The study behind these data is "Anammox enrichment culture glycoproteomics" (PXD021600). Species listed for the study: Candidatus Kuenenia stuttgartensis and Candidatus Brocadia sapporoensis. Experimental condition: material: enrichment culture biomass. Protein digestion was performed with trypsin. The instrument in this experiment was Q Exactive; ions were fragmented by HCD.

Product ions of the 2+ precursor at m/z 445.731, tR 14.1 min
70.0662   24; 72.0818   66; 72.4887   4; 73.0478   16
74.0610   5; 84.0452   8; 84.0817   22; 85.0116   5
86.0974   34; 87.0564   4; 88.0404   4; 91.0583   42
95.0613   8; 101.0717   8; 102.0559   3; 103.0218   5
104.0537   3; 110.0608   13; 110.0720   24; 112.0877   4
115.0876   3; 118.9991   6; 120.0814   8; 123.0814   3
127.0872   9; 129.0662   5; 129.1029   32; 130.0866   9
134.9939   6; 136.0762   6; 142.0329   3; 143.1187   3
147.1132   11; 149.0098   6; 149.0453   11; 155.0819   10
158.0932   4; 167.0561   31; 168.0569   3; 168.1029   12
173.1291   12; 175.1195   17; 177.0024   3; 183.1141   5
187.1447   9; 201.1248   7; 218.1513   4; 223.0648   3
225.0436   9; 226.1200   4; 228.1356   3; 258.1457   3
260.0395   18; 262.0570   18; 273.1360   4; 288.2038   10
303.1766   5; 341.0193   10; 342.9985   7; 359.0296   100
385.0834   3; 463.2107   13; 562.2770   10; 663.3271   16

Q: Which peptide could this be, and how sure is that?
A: AGVTVC(cam)GAR
Est. probability: 99%

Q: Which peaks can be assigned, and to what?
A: [(175.1195, "y1"), (303.1766, "y3"), (463.2107, "y4"), (562.2770, "y5"), (663.3271, "y6"), (129.0662, "b2"), (228.1356, "b3"), (158.0932, "y1-NH3"), (101.0717, "a2"), (72.0818, "imm V"), (74.0610, "imm T"), (112.0877, "imm R-NH3")]

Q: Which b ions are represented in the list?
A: b2 and b3.